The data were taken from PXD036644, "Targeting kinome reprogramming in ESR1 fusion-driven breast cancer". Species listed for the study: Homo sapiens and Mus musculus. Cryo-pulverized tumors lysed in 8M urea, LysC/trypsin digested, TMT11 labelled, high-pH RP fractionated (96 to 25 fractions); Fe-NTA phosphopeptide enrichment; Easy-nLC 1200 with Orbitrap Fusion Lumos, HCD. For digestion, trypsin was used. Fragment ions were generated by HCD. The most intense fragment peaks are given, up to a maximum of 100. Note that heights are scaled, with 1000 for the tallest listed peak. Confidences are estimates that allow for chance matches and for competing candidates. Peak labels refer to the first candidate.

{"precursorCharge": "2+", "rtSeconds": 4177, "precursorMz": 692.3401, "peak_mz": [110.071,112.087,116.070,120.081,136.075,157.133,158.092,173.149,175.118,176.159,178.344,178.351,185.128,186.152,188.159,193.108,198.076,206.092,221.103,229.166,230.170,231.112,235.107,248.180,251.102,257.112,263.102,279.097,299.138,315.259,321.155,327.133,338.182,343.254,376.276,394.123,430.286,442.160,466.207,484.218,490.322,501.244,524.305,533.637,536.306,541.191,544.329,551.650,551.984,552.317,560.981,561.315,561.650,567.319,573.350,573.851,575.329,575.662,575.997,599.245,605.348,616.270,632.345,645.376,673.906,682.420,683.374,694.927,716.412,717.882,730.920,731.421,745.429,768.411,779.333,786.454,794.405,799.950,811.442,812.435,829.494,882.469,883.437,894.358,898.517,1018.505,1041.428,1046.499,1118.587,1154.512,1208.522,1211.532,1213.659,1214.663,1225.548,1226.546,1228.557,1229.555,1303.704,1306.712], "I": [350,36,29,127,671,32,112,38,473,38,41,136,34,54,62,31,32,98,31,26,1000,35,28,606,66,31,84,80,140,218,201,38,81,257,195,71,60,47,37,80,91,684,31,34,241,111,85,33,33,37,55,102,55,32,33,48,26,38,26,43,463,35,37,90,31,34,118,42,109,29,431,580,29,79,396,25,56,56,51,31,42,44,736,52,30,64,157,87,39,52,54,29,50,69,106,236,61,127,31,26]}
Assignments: imm(R-17) = 112.09; imm(F) = 120.08; imm(Y) = 136.08; y1-17 = 158.09; y1 = 175.12; cleaved tag = 230.17; internal FD-28 = 235.11; internal DY-28 = 251.10; internal FD = 263.10; internal DY = 279.10; internal YY-28 = 299.14; a1 = 315.26; y2-17 = 321.16; internal YY = 327.13; y2 = 338.18; b1 = 343.25; internal DYD = 394.12; internal YDY = 442.16; y3-17 = 484.22; b2 = 490.32; y3 = 501.24; internal FDYD = 541.19; y4-17 = 599.25; b3 = 605.35; y4 = 616.27; b4 = 768.41; y5 = 779.33; b5 = 883.44; y6 = 894.36; a6 = 1018.51; y7 = 1041.43; b6 = 1046.50
Candidates:
1. [TMT6plex]-IFDYDYYR	99%
Modified residues: a TMT 6/10/11-plex tag on the N-terminus | Elemental formula: C64[13C]4H91N12[15N]O18 | Precursor mass error: -3.8 ppm | Share of listed intensity explained: 55% | Cleavages seen: 7 of 7 | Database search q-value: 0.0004 | Taxon: Homo sapiens | Precursor neutral mass: 1382.666 Da